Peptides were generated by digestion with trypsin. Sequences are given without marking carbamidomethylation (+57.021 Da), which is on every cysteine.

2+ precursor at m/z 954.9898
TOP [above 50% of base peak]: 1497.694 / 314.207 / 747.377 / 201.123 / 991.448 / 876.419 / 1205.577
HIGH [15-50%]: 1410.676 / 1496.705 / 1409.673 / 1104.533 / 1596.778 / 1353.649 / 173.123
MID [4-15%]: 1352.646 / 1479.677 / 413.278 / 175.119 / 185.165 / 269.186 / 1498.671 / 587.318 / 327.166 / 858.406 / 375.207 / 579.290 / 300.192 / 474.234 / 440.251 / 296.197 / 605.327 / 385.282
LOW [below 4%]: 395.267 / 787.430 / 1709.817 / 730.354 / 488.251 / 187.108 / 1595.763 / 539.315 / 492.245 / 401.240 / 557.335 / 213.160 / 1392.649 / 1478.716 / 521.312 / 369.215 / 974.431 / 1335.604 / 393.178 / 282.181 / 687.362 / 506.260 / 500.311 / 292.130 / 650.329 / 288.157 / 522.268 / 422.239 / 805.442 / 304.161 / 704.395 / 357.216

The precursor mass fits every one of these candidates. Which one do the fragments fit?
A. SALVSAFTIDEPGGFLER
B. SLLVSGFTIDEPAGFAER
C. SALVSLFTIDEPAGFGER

Candidate B. Count the b and y ions that match: 2 for A, 21 for B and 2 for C.

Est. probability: 0.99
Interpreted peaks: [(175.119, "y1+"), (185.165, "internal-LV-CO"), (187.108, "internal-VS"), (201.123, "b2+"), (213.160, "internal-LV"), (282.181, "internal-LVS-H2O"), (292.130, "internal-SGF"), (296.197, "b3-H2O+"), (300.192, "internal-LVS"), (304.161, "y2+"), (314.207, "b3+"), (357.216, "internal-LVSG"), (385.282, "a4+"), (393.178, "internal-SGFT"), (395.267, "b4-H2O+"), (413.278, "b4+"), (500.311, "b5+"), (522.268, "y4+"), (539.315, "b6-H2O+"), (557.335, "b6+"), (579.290, "y5+"), (650.329, "y6+"), (704.395, "b7+"), (730.354, "y7-NH3+"), (747.377, "y7+"), (787.430, "b8-H2O+"), (805.442, "b8+"), (858.406, "y8-H2O+"), (876.419, "y8+"), (974.431, "y9-NH3+"), (991.448, "y9+"), (1104.533, "y10+"), (1205.577, "y11+"), (1335.604, "y12-NH3+"), (1352.646, "y12+"), (1353.649, "y12+ 13C"), (1392.649, "y13-NH3+"), (1409.673, "y13+"), (1410.676, "y13+ 13C"), (1479.677, "y14-NH3+"), (1496.705, "y14+"), (1595.763, "y15+")]